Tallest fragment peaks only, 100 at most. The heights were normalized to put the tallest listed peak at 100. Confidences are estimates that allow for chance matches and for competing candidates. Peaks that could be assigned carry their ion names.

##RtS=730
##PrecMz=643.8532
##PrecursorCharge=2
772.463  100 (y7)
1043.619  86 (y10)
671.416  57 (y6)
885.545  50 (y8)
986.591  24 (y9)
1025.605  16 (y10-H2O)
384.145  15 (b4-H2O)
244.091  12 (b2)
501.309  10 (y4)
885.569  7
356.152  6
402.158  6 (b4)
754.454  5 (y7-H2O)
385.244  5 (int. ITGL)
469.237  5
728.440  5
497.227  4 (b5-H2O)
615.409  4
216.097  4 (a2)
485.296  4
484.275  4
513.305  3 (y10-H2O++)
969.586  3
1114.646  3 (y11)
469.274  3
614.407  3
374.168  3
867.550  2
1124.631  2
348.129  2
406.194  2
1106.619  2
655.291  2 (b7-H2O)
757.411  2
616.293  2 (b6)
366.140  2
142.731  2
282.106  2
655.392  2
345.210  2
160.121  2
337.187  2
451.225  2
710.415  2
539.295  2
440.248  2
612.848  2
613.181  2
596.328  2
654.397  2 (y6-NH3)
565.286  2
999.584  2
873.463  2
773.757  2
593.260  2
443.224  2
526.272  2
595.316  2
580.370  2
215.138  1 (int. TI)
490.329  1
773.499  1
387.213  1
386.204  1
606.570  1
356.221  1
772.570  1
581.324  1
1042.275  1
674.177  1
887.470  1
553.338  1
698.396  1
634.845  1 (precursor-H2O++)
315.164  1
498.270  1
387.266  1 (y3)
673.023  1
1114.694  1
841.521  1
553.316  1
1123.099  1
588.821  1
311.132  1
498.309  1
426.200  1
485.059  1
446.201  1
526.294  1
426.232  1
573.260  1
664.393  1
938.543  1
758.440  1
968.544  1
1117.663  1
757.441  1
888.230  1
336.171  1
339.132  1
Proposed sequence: [Carbamidomethyl]-DAGTITGLNVLR
Confidence in the match: favoured, 75%
Lower-ranked matches: D[Carbamidomethyl]AGTITGLNVLR (outside chance, 15%)
Neutral mass: 1285.692 Da

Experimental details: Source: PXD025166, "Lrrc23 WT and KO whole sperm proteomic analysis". Sampled organism(s): Mus musculus. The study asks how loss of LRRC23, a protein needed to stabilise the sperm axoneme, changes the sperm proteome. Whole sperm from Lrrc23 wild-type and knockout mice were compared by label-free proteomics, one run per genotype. Sample conditions: material: sperm; genotype: wild type; extract: urea lysate, trypsin digest. Proteins were cut into peptides with trypsin. The mass spectrometer was timsTOF Pro.